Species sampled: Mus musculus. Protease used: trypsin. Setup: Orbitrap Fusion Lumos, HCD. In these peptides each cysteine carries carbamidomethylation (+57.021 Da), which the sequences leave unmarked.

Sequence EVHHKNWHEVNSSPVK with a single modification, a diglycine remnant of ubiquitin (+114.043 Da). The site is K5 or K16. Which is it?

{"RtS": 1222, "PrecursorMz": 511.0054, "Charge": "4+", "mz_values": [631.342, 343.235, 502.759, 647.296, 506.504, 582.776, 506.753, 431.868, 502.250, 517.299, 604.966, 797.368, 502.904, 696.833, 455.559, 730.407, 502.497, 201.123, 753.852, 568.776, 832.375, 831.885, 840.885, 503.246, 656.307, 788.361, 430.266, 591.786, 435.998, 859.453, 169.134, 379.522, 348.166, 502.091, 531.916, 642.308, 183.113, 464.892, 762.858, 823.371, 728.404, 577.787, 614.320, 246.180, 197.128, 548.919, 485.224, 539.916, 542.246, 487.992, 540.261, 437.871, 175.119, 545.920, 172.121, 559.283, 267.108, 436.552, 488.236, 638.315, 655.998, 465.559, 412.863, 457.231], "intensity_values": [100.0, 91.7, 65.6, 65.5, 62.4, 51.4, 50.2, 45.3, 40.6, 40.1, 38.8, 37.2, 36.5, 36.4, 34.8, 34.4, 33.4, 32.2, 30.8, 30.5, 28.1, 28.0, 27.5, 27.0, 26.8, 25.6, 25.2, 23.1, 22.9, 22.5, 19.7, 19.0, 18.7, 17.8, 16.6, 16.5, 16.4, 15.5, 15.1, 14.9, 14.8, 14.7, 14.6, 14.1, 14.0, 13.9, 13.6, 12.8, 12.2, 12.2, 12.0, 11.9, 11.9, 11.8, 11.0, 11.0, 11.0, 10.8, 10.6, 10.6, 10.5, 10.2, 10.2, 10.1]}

What is seen for y3 at 343.235, y5 at 517.299 and y7 at 730.407 fits K5 and does not fit K16. Modified at K5: EVHHK(+114.04)NWHEVNSSPVK.

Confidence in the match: secure
Ion assignments: 169.134 -> int(PV-CO) | 172.121 -> y3++ | 197.128 -> int(PV) | 201.123 -> a2 | 246.180 -> y2 | 267.108 -> int(HE) | 343.235 -> y3 | 348.166 -> b3-H2O | 430.266 -> y4 | 437.871 -> b9+++ | 485.224 -> b4-H2O | 506.504 -> prec-H2O++++ | 506.753 -> prec-NH3++++ | 517.299 -> y5 | 559.283 -> y13+++ | 582.776 -> b8-H2O++ | 591.786 -> b8++ | 604.966 -> y14+++ | 614.320 -> y6-NH3 | 631.342 -> y6 | 647.296 -> b9-H2O++ | 656.307 -> b9++ | 696.833 -> b10-H2O++ | 730.407 -> y7 | 753.852 -> b11-H2O++ | 762.858 -> b11++ | 797.368 -> b12-H2O++ | 840.885 -> b13-H2O++ | 859.453 -> y8